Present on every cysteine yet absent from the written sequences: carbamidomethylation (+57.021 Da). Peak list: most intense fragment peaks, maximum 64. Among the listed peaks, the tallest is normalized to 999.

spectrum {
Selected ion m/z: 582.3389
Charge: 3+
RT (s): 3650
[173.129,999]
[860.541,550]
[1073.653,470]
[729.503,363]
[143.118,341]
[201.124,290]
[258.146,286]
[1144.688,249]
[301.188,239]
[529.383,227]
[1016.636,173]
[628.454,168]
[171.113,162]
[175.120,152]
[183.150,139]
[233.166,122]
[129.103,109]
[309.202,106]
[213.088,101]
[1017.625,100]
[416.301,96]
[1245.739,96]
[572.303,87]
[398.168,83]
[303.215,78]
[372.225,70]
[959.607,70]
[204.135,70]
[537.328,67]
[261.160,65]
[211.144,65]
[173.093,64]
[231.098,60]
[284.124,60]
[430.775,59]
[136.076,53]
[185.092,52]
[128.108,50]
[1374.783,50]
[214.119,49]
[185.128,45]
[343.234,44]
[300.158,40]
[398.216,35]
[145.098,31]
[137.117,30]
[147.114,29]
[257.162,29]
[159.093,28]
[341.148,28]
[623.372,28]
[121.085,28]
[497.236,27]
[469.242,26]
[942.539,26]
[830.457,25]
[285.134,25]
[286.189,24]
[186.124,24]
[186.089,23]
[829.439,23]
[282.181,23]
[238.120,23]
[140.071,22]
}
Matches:
- SLGIETAGGVMTVLIKR: 99%
Error: +1.8 ppm
Matched intensity: 73%
Precursor neutral mass: 1743.995 Da
Fragment matches: int LG-28 at 143.118; int TA-28 at 145.098; int LG at 171.113; int TA at 173.093; a(2) at 173.129; y(1) at 175.120; int AGG at 186.089; b(2) at 201.124; int ET-18 at 213.088; int GGV at 214.119; int ET at 231.098; b(3) at 258.146; y(2)-17 at 286.189; int GIE at 300.158; y(2) at 303.215; y(3) at 416.301; y(7)^2 at 430.775; y(4) at 529.383; y(10)^2 at 537.328; y(12)^2 at 623.372; y(5) at 628.454; y(6) at 729.503; y(7) at 860.541; y(8) at 959.607; y(9) at 1016.636; y(10) at 1073.653; y(11) at 1144.688; y(12) at 1245.739; y(13) at 1374.783

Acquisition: Organism: Homo sapiens. Sample conditions: material: cultured colon cancer cells; method: Q Exactive LC-MS/MS. Fragment ions were generated by HCD.